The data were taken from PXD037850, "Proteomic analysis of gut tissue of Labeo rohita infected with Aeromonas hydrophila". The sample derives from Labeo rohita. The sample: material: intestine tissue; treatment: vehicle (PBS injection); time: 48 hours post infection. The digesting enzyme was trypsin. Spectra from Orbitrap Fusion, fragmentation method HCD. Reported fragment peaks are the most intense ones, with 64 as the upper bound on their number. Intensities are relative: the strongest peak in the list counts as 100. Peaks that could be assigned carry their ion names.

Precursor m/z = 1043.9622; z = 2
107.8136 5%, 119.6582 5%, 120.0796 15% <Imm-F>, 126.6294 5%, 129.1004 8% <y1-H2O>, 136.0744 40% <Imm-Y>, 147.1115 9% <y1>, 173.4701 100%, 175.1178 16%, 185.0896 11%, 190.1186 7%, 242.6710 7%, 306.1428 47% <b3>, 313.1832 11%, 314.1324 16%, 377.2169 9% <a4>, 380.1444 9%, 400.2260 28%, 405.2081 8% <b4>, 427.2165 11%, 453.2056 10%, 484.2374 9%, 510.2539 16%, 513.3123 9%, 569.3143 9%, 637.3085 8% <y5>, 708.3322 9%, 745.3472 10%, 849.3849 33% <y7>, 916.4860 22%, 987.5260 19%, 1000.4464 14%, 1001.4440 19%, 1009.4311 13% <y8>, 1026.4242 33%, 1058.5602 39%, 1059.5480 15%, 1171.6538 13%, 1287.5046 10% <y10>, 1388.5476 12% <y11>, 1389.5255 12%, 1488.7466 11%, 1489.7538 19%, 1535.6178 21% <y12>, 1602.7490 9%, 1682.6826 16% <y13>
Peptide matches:
1. AAYVFFTDYC(+57.02)PDDIFDK (prob. 0.99)
Precursor mass error: +3.3 ppm
Intensity explained: 32%
Residues whose order the peaks leave open: A1-Y3, D8-Y9, P11-D12, D13-D16
Likely also present: GLPSEITSEIAAGFAQLPQR [z=2] - y1 = 175.1178, y3 = 400.2260, b5 = 484.2374, y8 = 916.4860, y9 = 987.5260, y10 = 1058.5602